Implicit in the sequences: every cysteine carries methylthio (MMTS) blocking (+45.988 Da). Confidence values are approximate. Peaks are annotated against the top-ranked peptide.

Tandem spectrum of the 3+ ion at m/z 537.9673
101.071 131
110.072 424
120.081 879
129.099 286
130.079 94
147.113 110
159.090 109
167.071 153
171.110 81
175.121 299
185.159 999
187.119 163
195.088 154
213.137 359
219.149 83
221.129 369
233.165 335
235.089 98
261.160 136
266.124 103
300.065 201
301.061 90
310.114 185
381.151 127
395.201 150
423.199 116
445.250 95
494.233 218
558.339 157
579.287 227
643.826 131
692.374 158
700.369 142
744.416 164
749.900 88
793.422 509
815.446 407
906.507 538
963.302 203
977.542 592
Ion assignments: 101.071 = immonium Q, 110.072 = immonium H, 120.081 = immonium F, 175.121 = y1, 195.088 = int(GH), 233.165 = int(IF-CO), 261.160 = int(IF), 266.124 = int(GHA), 310.114 = int(N[Deamidated]GH), 381.151 = int(N[Deamidated]GHA), 423.199 = int(IN[Deamidated]GH), 445.250 = y7-NH3++, 579.287 = y4, 643.826 = y11++, 692.374 = y5, 700.369 = y12++, 749.900 = y13++, 793.422 = y6, 906.507 = y7, 977.542 = y8
Proposed sequence: LVIN[Deamidated]GHAITIFQER [0.95]
Elemental formula: C73H118N20O21
Monoisotopic mass: 1610.8780 Da
Precursor mass error: +1.3 ppm
Intensity explained: 54%
Bonds covered: 9 of 13
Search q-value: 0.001
From protein: Glyceraldehyde-3-phosphate dehydrogenase (GAPDH, P00356)
Position in protein: 65-78
Observed mass: 1610.880 Da
Order taken from the database: N4-H6, F11-E13

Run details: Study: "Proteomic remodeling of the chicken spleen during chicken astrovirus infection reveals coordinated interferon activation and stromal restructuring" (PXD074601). Species: Gallus gallus. Proteolysis: trypsin. Acquisition instrument: Q Exactive.